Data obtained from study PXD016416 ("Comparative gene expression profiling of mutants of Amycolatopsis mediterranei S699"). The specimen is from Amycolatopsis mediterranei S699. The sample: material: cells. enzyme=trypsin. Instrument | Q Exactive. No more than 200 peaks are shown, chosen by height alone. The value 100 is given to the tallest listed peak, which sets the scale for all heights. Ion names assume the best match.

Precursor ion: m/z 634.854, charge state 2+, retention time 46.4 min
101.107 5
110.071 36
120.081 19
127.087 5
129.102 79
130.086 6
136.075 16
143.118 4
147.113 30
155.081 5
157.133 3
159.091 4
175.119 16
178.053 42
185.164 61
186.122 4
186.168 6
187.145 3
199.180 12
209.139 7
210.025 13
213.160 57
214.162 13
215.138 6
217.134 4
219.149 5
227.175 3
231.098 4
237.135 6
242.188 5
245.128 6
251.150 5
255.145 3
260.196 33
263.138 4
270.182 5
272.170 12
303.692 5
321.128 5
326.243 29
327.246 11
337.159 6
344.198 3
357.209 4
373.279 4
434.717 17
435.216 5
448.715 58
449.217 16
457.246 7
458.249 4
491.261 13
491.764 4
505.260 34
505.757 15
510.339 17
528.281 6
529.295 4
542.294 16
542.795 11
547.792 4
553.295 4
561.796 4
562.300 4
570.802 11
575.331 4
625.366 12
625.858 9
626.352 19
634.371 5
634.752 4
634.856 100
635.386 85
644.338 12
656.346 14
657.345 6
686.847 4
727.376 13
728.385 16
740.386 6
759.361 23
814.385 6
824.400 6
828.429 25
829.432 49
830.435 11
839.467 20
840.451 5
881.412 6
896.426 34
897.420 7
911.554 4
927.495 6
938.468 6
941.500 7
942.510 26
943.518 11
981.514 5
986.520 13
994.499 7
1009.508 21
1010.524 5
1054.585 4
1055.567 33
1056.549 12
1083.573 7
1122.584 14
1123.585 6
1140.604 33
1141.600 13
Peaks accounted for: y1 +K (147.11); y2 +L (260.20); y3 +L (373.28); y4 +H (510.34); y5 +D (625.37); y6 +D (740.39); y7 +V (839.47); y8 +F (986.52); y9 +P (1083.57); y9(2+) (542.29); y10 +G (1140.60); y10(2+) (570.80); b2 +KG (186.12); b6 (644.34); b7 +D (759.36); b8 +H (896.43); b8(2+) (448.72); b9 +L (1009.51); b9(2+) (505.26); b10 +L (1122.58); b10(2+) (561.80); y1-18 (129.10); y1-17 (130.09); y2-18 (242.19); b10-17(2+) (553.30); a1 (101.11); a9 (981.51); prec-18(2+) (625.86); prec(2+) (634.86); int(PFV) (344.20); imm H (110.07); imm F (120.08); b8(2+)+i (449.22); y9(2+)+i (542.80); b10(2+)+i (562.30); b10+i (1123.59); y10+i (1141.60)
Rank 1: KGPFVDDHLLK
Estimated probability: 0.99
Modified residues: none; Calculated monoisotopic mass: 1267.6925 Da; Matched intensity: 45%; Cleavages seen: 10 of 10; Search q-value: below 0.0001; Protein's organism: Amycolatopsis mediterranei; Order not shown by the fragments: none